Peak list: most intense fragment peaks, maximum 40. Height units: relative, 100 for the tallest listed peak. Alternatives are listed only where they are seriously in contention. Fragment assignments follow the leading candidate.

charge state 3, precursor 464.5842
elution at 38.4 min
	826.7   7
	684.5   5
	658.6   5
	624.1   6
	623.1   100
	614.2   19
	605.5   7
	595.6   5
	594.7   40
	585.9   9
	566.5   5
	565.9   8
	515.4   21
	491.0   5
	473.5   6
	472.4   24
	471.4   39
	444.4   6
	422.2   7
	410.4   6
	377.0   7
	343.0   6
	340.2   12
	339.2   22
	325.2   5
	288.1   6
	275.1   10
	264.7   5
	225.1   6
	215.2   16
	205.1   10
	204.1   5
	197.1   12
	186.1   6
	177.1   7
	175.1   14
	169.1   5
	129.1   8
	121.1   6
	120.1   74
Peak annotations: 175.1 -> y1 +R, 288.1 -> y2 +I, 444.4 -> y3 +R, 471.4 -> y8++, 515.4 -> y9++ +S, 565.9 -> y10++ +T, 594.7 -> y11++ +G, 623.1 -> y12++ +G, 205.1 -> b2 +FG, 275.1 -> b6++, 177.1 -> a2, 614.2 -> y12-H2O++ or y12-NH3++, 120.1 -> immonium F
Sequence: FGGTSVANVDRIR
Probability: 99%
PTMs: none
Molecular formula: C59H98N20O19
Matched intensity: 62%
Bonds covered: 9 of 12
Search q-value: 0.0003
Neutral mass: 1390.731 Da
Residues the ladder does not order: A7-D10

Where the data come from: Species: Methylorubrum extorquens PA1. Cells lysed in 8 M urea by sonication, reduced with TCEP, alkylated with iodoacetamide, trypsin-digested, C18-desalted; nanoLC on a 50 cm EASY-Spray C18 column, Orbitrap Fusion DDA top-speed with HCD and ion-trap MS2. Experimental condition: strain: PA1; material: bacterial cells. The proteins underwent trypsin digestion. Data were collected with HCD fragmentation on Orbitrap Fusion. MS2 resolution: low (0.5 m/z tolerance).